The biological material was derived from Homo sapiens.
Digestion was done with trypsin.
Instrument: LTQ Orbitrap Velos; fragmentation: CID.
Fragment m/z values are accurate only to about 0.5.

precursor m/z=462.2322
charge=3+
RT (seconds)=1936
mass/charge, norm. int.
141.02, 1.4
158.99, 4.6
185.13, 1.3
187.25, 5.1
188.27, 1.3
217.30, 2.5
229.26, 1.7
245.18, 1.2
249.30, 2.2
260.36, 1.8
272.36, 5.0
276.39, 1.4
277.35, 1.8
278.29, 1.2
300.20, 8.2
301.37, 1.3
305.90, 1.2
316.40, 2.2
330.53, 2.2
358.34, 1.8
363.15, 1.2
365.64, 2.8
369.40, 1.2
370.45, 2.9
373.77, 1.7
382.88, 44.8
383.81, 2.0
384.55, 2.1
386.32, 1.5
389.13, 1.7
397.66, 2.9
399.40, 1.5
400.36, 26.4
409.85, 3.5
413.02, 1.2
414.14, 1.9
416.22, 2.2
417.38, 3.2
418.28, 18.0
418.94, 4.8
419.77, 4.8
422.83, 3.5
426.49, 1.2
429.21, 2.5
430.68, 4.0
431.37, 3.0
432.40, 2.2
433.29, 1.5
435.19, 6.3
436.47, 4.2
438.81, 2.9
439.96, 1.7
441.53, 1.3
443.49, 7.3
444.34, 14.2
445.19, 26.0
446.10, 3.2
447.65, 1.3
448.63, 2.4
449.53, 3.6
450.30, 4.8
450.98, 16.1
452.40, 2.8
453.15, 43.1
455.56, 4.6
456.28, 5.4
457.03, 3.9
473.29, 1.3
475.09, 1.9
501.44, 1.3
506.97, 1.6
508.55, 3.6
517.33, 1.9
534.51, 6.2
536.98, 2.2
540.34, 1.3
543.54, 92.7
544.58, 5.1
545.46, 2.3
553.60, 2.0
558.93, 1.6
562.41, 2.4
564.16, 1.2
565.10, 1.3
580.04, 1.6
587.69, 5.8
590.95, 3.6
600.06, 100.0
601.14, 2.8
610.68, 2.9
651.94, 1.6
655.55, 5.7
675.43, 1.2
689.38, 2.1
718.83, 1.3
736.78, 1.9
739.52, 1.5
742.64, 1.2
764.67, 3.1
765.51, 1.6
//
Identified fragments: 600.06 y12 2+, 543.54 y11 2+, 400.36 y12 3+, 445.19 b4-H2O, 418.28 y9 2+, 300.20 b3, 446.10 b4-H2O 13C, 416.22 y4
Possible peptides:
- GEIYSPGAGHPATK | medium